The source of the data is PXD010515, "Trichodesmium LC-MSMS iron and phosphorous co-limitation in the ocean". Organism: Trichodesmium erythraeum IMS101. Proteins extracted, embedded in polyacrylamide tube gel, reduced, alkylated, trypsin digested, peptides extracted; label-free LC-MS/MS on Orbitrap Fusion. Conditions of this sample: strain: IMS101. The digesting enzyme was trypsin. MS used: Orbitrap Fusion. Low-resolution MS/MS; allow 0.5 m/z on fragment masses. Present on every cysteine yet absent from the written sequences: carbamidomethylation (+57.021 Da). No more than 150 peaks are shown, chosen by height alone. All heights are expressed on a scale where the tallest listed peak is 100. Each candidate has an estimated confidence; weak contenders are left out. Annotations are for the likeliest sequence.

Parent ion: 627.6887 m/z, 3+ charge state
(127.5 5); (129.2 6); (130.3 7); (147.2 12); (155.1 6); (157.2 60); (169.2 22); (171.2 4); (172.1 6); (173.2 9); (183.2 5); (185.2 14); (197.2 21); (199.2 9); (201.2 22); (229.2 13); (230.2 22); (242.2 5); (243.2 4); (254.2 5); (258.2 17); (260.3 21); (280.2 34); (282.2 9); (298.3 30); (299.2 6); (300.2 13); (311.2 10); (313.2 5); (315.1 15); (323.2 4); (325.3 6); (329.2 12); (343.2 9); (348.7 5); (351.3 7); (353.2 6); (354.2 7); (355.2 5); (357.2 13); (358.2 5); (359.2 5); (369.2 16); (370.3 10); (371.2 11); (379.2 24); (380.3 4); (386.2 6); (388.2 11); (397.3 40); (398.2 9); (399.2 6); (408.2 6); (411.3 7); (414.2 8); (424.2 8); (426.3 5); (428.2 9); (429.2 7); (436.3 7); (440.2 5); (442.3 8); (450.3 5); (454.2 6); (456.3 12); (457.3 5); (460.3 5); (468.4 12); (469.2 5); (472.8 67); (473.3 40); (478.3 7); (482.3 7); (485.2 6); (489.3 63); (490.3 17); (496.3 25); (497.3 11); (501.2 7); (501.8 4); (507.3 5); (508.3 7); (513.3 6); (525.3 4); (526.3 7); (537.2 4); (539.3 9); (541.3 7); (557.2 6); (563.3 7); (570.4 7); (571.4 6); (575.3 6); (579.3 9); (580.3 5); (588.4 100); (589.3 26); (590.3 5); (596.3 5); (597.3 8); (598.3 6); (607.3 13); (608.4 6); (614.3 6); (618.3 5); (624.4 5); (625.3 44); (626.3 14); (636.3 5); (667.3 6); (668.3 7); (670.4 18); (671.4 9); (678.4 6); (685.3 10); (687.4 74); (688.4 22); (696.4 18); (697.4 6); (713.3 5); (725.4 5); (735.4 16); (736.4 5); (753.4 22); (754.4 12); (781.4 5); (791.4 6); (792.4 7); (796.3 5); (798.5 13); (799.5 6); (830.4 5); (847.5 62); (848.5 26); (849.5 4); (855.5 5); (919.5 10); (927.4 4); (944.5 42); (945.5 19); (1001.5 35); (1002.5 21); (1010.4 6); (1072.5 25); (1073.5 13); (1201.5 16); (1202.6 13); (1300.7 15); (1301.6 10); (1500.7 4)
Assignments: y(1) (147.2), a(2) (157.2), b(2) (185.2), a(3) (254.2), y(2) (260.3), b(3) (282.2), y(3)-NH3 (371.2), y(3) (388.2), y(8)(2+) (472.8), b(5) (482.3), y(4) (489.3), y(4)+i (490.3), y(9)(2+) (501.2), b(6)-H2O (563.3), y(5)-H2O (570.4), y(5) (588.4), y(5)+i (589.3), y(6)-NH3 (670.4), y(6)-NH3+i (671.4), y(6) (687.4), y(6)+i (688.4), y(7)-NH3 (830.4), y(7) (847.5), y(7)+i (848.5), b(10)-H2O (919.5), y(8) (944.5), y(8)+i (945.5), y(9) (1001.5), y(9)+i (1002.5), y(10) (1072.5), y(10)+i (1073.5), y(11) (1201.5), y(11)+i (1202.6), y(12) (1300.7), y(12)+i (1301.6), y(14) (1500.7)
Likeliest peptide: AIPVTVVEAGPCVVTQIK
Confidence: 99%
Calculated monoisotopic mass: 1880.0441 Da | Share of listed intensity explained: 45% | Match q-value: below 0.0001 | Organism: Trichodesmium erythraeum | Order not shown by the fragments: A1-I2